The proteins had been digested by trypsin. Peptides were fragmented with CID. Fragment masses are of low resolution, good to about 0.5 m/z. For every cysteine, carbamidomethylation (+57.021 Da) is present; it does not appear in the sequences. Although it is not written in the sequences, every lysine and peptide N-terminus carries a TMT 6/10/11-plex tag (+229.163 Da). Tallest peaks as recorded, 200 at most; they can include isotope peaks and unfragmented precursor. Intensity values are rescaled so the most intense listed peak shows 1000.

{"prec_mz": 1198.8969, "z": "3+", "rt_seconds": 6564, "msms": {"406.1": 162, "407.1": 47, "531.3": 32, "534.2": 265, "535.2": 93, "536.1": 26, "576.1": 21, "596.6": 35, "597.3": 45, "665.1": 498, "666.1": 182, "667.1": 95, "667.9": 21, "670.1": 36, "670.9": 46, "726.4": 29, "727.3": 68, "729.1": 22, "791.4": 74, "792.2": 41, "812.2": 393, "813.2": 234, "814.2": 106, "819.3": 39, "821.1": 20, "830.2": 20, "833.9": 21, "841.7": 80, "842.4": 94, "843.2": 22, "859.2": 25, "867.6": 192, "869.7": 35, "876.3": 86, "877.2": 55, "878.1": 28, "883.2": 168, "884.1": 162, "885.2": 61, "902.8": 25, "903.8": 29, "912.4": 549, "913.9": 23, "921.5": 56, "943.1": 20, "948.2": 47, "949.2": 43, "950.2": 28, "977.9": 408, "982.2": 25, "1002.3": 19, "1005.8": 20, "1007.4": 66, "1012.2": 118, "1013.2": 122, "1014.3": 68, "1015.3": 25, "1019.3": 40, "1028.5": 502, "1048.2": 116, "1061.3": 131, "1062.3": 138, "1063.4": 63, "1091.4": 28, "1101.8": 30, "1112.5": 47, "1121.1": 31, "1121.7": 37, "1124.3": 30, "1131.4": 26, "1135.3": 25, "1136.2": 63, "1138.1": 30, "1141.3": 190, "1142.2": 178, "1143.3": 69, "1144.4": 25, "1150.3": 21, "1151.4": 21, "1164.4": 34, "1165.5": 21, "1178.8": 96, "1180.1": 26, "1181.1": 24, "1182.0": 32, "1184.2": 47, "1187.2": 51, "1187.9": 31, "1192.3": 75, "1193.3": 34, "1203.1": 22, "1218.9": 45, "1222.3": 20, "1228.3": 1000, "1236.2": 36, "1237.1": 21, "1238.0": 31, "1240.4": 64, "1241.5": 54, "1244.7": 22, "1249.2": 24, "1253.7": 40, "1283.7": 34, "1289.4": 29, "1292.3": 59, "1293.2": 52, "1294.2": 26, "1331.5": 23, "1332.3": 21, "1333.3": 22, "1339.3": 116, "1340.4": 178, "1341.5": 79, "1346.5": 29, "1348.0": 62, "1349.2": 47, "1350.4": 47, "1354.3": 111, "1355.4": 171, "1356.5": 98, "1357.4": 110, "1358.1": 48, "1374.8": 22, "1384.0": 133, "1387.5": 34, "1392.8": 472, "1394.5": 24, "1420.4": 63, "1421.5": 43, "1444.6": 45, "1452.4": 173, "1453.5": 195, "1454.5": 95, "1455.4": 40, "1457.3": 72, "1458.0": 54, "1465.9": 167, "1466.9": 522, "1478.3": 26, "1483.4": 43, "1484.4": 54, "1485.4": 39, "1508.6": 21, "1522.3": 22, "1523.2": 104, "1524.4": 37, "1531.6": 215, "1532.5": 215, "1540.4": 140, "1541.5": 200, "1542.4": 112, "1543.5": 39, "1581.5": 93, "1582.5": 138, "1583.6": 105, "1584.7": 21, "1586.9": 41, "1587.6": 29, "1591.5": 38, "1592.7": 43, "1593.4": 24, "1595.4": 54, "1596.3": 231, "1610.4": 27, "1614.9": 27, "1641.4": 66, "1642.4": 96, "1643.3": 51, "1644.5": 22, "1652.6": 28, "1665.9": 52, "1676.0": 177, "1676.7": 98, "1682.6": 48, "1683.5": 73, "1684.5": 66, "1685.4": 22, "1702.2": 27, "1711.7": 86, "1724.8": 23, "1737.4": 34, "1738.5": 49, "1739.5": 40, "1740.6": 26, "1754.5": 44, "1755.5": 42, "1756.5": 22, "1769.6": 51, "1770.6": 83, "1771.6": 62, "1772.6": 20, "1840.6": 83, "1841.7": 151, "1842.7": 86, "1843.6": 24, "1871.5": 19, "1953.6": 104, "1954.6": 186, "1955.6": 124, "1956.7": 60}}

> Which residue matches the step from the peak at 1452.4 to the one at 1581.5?
Gap 129.1: glutamate (E), residue mass 129.0.

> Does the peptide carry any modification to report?
Modifications to report: none.

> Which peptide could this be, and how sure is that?
FAQENELMFLETSALTGENVEEAFMQCAR
P(correct): 99%
Other contenders: nothing close

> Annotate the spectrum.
[(406.1, "y3"), (407.1, "y3 M+1"), (534.2, "y4"), (535.2, "y4 M+1"), (576.1, "b3"), (665.1, "y5"), (666.1, "y5 M+1"), (812.2, "y6"), (813.2, "y6 M+1"), (819.3, "b5"), (883.2, "y7"), (912.4, "b14-H2O(2+) or b14-NH3(2+)"), (977.9, "b15(2+)"), (1012.2, "y8"), (1028.5, "b16(2+)"), (1061.3, "b7"), (1141.3, "y9"), (1192.3, "b8"), (1193.3, "b8 M+1"), (1240.4, "y10"), (1241.5, "y10 M+1"), (1339.3, "b9"), (1354.3, "y11"), (1452.4, "b10"), (1453.5, "b10 M+1"), (1465.9, "b24(2+)"), (1483.4, "y12"), (1531.6, "b25(2+)"), (1540.4, "y13"), (1581.5, "b11"), (1641.4, "y14"), (1682.6, "b12"), (1754.5, "y15"), (1755.5, "y15 M+1"), (1769.6, "b13"), (1840.6, "b14")]

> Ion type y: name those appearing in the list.
y3, y4, y5, y6, y7, y8, y9, y10, y11, y12, y13, y14 and y15.

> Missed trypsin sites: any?
There are none.

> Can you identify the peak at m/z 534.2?
m/z 534.2 = y4; the last 4 residues (QCAR), charge 1+.

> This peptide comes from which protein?
Ras-related protein Rab-4A (Rab4a, P56371), residues 144 to 172.